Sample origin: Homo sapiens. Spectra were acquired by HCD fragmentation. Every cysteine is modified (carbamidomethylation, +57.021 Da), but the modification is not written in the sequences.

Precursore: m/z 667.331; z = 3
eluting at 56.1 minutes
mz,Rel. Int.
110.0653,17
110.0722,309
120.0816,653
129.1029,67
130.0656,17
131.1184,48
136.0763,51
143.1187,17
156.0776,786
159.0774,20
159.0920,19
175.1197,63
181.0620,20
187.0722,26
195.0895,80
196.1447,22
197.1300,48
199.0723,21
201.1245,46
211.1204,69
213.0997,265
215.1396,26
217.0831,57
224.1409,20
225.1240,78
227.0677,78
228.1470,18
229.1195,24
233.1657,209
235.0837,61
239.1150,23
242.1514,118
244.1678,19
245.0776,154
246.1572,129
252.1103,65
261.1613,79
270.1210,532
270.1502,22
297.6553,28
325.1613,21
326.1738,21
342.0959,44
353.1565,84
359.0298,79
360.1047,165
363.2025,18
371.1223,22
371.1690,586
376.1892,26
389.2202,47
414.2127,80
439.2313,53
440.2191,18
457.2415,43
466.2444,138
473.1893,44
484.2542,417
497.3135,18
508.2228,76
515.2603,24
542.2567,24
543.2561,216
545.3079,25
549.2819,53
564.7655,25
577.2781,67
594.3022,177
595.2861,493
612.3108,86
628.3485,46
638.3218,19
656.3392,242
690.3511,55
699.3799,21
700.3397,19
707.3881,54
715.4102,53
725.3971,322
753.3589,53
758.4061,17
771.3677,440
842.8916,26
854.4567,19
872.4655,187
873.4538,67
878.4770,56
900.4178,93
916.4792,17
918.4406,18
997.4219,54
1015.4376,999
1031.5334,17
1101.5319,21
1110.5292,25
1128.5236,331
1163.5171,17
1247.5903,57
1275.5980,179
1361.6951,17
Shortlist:
1. ARGEELDEDLFLQLTGGH (prob. 0.99)
PTMs: none | Chemical formula: C86H134N24O31 | Calculated monoisotopic mass: 1998.9647 Da | Intensity explained: 85% | Protein match: Fermitin family homolog 3 (FERMT3, Q86UX7) | Taxon: Homo sapiens | Neutral mass: 1998.971 Da | Order taken from the database: A1-R2, G3-E4
Peak identities: 156.0776 = y1, 213.0997 = y2, 270.1210 = y3, 371.1690 = y4, 484.2542 = y5, 612.3108 = y6, 725.3971 = y7, 363.2025 = y7 2+, 872.4655 = y8, 228.1470 = b2, 414.2127 = b4, 543.2561 = b5, 656.3392 = b6, 771.3677 = b7, 900.4178 = b8, 1015.4376 = b9, 508.2228 = b9 2+, 1128.5236 = b10, 564.7655 = b10 2+, 1275.5980 = b11, 195.0895 = y2-H2O, 252.1103 = y3-H2O, 353.1565 = y4-H2O, 466.2444 = y5-H2O, 594.3022 = y6-H2O, 595.2861 = y6-NH3, 297.6553 = y6-H2O 2+, 707.3881 = y7-H2O, 854.4567 = y8-H2O, 211.1204 = b2-NH3, 753.3589 = b7-H2O, 997.4219 = b9-H2O, 515.2603 = a5, 628.3485 = a6, 1247.5903 = a11, 159.0774 = int(TG), 187.0722 = int(GE), 197.1300 = int(LT-H2O), 201.1245 = int(LD-CO), 215.1396 = int(LT), 217.0831 = int(DE-CO), 227.0677 = int(DE-H2O), 229.1195 = int(LD), 233.1657 = int(LF-CO), 242.1514 = int(LQ), 245.0776 = int(DE), 261.1613 = int(LF), 342.0959 = int(DED-H2O), 360.1047 = int(DED), 376.1892 = int(DLF), 389.2202 = int(FLQ), 473.1893 = int(LDED), 110.0722 = imm. H, 120.0816 = imm. F